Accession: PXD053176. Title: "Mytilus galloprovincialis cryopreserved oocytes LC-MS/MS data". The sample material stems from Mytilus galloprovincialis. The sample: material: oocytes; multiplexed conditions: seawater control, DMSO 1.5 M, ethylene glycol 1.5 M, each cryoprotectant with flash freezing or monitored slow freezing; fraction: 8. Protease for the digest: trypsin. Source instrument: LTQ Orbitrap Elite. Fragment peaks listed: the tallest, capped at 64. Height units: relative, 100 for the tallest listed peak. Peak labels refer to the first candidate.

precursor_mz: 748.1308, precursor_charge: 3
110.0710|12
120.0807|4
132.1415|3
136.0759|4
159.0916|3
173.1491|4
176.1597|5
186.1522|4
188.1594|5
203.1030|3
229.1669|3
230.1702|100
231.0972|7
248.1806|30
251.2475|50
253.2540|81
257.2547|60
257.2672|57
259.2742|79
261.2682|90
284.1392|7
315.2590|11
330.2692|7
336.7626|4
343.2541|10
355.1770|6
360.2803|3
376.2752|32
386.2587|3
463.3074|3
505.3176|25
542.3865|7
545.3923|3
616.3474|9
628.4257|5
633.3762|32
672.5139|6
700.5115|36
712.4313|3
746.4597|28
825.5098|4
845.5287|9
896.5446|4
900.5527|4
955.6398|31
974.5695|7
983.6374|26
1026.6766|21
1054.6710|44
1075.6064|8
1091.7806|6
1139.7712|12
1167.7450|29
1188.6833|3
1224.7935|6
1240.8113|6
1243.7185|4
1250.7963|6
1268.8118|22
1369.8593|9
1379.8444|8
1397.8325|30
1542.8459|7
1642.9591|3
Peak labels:
Imm-W 159.0916
tag ion 230.1702
a1 315.2590
b1 343.2541
int PWA 355.1770
y1 376.2752
y2 505.3176
y3-NH3 616.3474
y3 633.3762
a2 672.5139
b2 700.5115
int K[TMT6plex]PWA 712.4313
y4 746.4597
y5 845.5287
y6 974.5695
b4 983.6374
b5 1054.6710
y7 1075.6064
a7 1240.8113
b7-H2O 1250.7963
b7 1268.8118
b8-H2O 1379.8444
Peptide candidates: {"[TMT6plex]-LK[TMT6plex]PWALTEVLQEK[TMT6plex]": 0.99}
Chemical formula: C97[13C]12H179N20[15N]3O26 | Precursor error: +0.0 ppm | Intensity explained: 38% | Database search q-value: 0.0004 | From protein: non-specific serine/threonine protein kinase (MGAL_10B014120, A0A8B6FHR9) | Protein positions: 666-678 | Organism: Mytilus galloprovincialis